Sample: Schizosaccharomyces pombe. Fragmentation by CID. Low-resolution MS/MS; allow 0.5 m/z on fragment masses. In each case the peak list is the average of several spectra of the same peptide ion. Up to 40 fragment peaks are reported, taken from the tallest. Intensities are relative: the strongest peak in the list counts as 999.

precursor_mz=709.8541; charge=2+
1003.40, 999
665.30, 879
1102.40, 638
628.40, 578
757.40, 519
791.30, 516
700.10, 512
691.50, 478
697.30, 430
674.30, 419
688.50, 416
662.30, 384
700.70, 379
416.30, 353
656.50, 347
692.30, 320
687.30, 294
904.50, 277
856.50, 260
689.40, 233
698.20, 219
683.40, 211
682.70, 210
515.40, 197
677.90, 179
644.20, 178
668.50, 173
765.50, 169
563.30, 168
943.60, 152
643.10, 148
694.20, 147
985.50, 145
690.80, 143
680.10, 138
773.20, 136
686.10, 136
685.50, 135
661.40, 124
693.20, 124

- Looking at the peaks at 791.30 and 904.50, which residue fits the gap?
  The residue mass of leucine or isoleucine (L/I) is 113.08, which matches the gap of 113.20.

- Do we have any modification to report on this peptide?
  No, none.

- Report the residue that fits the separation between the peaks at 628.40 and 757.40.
  That is a gap of 129.00, so it matches glutamate (E) (residue mass 129.04).

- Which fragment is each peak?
  416.30: y5
515.40: y6
628.40: y7
757.40: y8
856.50: y9
943.60: y10
563.30: b6
662.30: b7
791.30: b8
904.50: b9
1003.40: b10
1102.40: b11
644.20: b7-H2O
773.20: b8-H2O
985.50: b10-H2O
700.70: p-H2O^2

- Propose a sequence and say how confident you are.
  GESDSSVELVVGGIA [99%]

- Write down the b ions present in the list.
  b6, b7, b8, b9, b10 and b11.